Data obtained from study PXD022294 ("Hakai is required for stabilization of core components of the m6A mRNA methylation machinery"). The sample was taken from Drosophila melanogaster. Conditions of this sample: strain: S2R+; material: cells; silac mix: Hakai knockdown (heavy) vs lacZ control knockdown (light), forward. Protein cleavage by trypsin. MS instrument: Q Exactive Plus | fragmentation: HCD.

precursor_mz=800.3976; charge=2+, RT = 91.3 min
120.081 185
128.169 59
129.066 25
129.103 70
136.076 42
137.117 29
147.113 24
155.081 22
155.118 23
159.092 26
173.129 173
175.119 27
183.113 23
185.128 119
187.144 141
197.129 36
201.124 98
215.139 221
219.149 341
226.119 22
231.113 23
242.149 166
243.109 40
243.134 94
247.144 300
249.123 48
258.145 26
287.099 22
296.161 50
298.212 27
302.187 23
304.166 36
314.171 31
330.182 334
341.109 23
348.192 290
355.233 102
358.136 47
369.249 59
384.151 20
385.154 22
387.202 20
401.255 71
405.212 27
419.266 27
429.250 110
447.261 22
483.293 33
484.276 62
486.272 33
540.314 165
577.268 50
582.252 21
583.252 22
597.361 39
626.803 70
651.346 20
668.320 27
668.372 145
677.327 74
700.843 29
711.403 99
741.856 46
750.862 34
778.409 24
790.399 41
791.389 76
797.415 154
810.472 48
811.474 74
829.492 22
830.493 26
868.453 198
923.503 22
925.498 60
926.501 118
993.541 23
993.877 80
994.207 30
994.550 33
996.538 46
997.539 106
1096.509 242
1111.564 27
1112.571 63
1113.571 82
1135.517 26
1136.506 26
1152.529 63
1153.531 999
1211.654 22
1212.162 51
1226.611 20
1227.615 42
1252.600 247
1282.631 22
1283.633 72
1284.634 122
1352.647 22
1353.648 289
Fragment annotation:
y1	185.128
y2	242.149
y3	355.233
y4	483.293
y5	540.314
y6	668.372
y7	797.415
y8	868.453
y9	1096.509
y10	1153.531
y10^2+	577.268
y11	1252.600
y11^2+	626.803
y12	1353.648
y12^2+	677.327
y13^2+	750.862
b2	247.144
b3	348.192
b4	447.261
y6-NH3	651.346
y10-H2O	1135.517
y10-NH3	1136.506
y12-H2O^2+	668.320
y13-H2O^2+	741.856
b3-H2O	330.182
b4-H2O	429.250
b5-H2O	486.272
a2	219.149
a4	419.266
precursor-H2O^2+	791.389
internal-TV-CO	173.129
internal-TV-H2O	183.113
internal-TV	201.124
internal-FT-H2O	231.113
internal-FT	249.123
internal-TVG	258.145
internal-VGC[Nethylmaleimide]	385.154
internal-FTVG	405.212
immonium F	120.081
Shortlist:
- VFTVGC[Nethylmaleimide]AEQGQLGR[Label:13C(6)15N(4)]: 0.99
Elemental formula: C62[13C]6H108N16[15N]4O22S | Monoisotopic mass: 1598.7750 Da | Intensity explained: 65% | Protein's organism: Drosophila melanogaster | Precursor neutral mass: 1598.781 Da